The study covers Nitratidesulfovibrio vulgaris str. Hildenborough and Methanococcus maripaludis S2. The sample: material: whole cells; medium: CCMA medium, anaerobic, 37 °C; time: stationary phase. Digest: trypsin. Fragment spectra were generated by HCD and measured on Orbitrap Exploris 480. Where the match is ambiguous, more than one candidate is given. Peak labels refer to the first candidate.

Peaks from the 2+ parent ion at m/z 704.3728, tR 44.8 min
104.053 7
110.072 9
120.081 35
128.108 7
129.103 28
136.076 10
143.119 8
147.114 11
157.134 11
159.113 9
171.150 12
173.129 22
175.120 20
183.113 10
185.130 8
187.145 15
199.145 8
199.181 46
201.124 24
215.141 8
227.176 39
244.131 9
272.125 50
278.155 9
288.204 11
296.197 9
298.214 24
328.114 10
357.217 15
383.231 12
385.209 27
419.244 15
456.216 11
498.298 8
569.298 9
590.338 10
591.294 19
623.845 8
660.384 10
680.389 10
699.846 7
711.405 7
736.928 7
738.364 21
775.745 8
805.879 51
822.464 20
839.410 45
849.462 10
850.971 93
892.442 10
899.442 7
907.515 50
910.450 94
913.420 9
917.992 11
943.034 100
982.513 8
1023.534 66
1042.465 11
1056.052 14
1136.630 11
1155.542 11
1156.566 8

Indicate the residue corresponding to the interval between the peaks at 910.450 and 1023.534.
A gap of 113.084 fits leucine or isoleucine (L/I), residue mass 113.084.

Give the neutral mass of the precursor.
1406.731 Da, from (m/z − 1.00728) × 2.

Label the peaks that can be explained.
{"175.120": "y1", "419.244": "y3", "591.294": "y5", "738.364": "y6", "839.410": "y7", "910.450": "y8", "1023.534": "y9", "272.125": "b3", "385.209": "b4", "498.298": "b5", "892.442": "y8-H2O", "244.131": "a3", "357.217": "a4", "298.214": "IIA internal", "104.053": "immonium M", "120.081": "immonium F"}

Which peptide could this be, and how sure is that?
{"GDVIIATFGDLMR": "99%"}

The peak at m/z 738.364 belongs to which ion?
Peak m/z 738.364 -> y6: the last 6 residues (FGDLMR), charge 1+.